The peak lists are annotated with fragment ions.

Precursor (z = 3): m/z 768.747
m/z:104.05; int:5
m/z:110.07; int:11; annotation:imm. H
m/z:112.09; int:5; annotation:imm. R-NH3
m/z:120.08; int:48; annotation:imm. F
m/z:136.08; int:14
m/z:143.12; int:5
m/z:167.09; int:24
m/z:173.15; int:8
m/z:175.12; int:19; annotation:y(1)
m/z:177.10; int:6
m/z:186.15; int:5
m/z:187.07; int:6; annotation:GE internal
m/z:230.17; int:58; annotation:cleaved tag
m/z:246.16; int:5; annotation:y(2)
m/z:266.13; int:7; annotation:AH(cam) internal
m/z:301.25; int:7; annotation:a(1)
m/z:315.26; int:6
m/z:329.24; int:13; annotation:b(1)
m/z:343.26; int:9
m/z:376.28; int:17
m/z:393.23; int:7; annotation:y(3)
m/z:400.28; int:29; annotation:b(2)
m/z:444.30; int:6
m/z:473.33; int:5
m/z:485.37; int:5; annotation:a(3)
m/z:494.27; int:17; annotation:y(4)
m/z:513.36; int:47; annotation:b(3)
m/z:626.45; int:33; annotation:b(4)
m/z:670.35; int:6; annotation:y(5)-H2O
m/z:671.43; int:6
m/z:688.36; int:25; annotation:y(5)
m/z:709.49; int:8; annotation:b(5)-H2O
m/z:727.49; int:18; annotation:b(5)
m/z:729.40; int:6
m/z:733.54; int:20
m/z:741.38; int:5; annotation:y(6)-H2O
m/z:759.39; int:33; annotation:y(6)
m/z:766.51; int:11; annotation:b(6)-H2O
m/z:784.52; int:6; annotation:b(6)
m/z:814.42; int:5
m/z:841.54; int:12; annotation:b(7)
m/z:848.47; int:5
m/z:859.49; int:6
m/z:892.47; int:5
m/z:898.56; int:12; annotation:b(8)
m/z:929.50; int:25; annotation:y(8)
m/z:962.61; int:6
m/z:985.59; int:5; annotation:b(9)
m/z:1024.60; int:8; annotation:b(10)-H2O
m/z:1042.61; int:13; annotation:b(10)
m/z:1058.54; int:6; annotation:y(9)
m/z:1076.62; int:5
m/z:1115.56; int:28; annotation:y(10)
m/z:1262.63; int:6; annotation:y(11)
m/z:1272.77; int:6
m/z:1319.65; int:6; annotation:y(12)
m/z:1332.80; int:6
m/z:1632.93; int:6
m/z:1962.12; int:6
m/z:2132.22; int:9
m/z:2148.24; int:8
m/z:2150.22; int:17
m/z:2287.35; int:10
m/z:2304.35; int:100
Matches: {"(tmt)-VAIITGGGSGFGEGIAH(cam)TFAR": "90%"}
Modifications: a TMT 6/10/11-plex tag on the N-terminus and carbamidomethylation on H17; Monoisotopic mass: 2303.2225 Da; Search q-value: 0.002; Protein: SDR family oxidoreductase (H16_A0743, Q0KDN0); Measured neutral mass: 2303.219 Da; Order not shown by the fragments: G14-I15

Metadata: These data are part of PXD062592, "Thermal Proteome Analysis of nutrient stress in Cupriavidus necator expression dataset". The biological material was derived from Cupriavidus necator H16. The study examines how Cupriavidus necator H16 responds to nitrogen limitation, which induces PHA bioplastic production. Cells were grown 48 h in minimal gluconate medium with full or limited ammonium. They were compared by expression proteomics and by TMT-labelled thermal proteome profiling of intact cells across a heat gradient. Sample details: strain: H16; material: cells. Protease: trypsin. Mass spectrometer: Q Exactive. Fragments with a clear isotope pattern were recalculated as singly charged ions.